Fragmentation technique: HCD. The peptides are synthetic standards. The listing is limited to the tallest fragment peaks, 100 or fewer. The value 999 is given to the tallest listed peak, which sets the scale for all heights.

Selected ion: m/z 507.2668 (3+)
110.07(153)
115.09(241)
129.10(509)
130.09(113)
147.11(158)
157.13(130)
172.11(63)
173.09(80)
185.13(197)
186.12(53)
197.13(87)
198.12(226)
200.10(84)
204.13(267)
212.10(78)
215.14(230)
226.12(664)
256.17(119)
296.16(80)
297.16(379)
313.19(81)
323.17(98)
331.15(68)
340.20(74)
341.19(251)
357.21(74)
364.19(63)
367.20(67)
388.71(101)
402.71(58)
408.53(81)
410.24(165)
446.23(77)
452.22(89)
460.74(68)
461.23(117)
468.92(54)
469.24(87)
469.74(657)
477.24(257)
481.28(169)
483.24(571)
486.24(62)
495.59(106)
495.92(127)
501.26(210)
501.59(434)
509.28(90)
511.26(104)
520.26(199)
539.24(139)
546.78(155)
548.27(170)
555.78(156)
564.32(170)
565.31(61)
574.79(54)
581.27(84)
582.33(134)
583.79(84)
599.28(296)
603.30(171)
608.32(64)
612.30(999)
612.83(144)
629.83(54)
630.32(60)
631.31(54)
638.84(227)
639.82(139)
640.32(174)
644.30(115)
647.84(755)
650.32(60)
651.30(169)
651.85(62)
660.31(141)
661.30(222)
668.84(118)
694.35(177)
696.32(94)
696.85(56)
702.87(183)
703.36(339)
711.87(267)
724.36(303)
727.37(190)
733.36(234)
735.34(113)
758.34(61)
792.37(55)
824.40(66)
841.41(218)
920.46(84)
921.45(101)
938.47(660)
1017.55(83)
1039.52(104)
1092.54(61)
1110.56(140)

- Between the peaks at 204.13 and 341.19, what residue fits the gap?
  Gap 137.06: histidine (H), residue mass 137.06.

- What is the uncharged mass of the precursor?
  The calculation (m/z − 1.00728) × 3 returns 1518.779 Da.

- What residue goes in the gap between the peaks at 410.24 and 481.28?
  The distance between the peaks is 71.04, which fits the residue mass of alanine (A), 71.04.

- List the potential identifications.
  PQALATPNKEEHGK - 0.99

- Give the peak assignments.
  647.84 y12++
226.12 b2+
938.47 y8+
469.74 y8++
129.10 y1-H2O+
501.59 parent-NH3+++
297.16 b3+
703.36 y13-NH3++
599.28 y5+
204.13 y2+
711.87 y13++
341.19 y3+
638.84 y12-H2O++
198.12 a2+
841.41 y7+
501.26 parent-H2O+++
520.26 y9++
185.13 internal AL
727.37 y6+
702.87 y13-H2O++
564.32 b6-H2O+
481.28 b5+
410.24 b4+
147.11 y1+
555.78 y10++
546.78 y10-H2O++
110.07 H immonium
1110.56 y10+
157.13 internal AL-CO
256.17 internal ALA
461.23 y8-NH3++
735.34 internal PNKEEH
130.09 y1-NH3+
1039.52 y9+
511.26 y9-H2O++
921.45 y8-NH3+
452.22 y4-H2O+
469.24 internal PNKE
200.10 internal QA
920.46 y8-H2O+
581.27 y5-H2O+
313.19 internal QAL
173.09 internal AT
212.10 internal PN
357.21 internal ALAT
340.20 internal PNK
460.74 y8-H2O++
364.19 y6++
172.11 internal QA-CO
1092.54 y10-H2O+
650.32 b12-NH3++
186.12 y2-H2O+

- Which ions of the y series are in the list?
  y1, y2, y3, y5, y6, y7, y8, y9, y10, y12 and y13.

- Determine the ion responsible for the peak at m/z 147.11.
  m/z 147.11 represents y1+, namely the last residue (K), charge 1+.

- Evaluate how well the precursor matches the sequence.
  Error in ppm: -0.3 (calculated m/z 507.2670).